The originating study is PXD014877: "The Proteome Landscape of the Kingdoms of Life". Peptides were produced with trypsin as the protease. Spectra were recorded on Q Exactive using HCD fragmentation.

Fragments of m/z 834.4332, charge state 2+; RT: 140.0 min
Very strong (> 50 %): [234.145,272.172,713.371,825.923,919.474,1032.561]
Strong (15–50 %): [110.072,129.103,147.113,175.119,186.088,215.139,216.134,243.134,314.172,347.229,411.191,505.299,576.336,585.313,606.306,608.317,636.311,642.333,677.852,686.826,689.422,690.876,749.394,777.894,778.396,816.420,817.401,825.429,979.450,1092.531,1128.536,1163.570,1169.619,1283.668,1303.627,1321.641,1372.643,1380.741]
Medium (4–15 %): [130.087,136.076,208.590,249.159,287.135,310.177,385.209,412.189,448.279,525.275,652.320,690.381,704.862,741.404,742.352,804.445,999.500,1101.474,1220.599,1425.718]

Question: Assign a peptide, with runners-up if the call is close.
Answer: IEAANHIDDIAGTLSK
How sure: 0.99
Alternative assignments: none in contention

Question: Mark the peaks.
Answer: 147.113 [y1]; 234.145 [y2]; 347.229 [y3]; 448.279 [y4]; 505.299 [y5]; 576.336 [y6]; 689.422 [y7]; 804.445 [y8]; 919.474 [y9]; 1032.561 [y10]; 1169.619 [y11]; 585.313 [y11^2+]; 1283.668 [y12]; 642.333 [y12^2+]; 677.852 [y13^2+]; 713.371 [y14^2+]; 777.894 [y15^2+]; 243.134 [b2]; 314.172 [b3]; 385.209 [b4]; 636.311 [b6]; 749.394 [b7]; 979.450 [b9]; 1092.531 [b10]; 1163.570 [b11]; 1220.599 [b12]; 1321.641 [b13]; 129.103 [y1-H2O]; 130.087 [y1-NH3]; 216.134 [y2-H2O]; 704.862 [y14-NH3^2+]; 1303.627 [b13-H2O]; 652.320 [b13-H2O^2+]; 215.139 [a2]; 608.317 [a6]; 825.429 [precursor-H2O^2+]; 825.923 [precursor-NH3^2+]; 186.088 [internal-AN]; 110.072 [immonium H]; 778.396 [y15^2+ iso1]

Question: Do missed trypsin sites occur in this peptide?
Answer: No, none.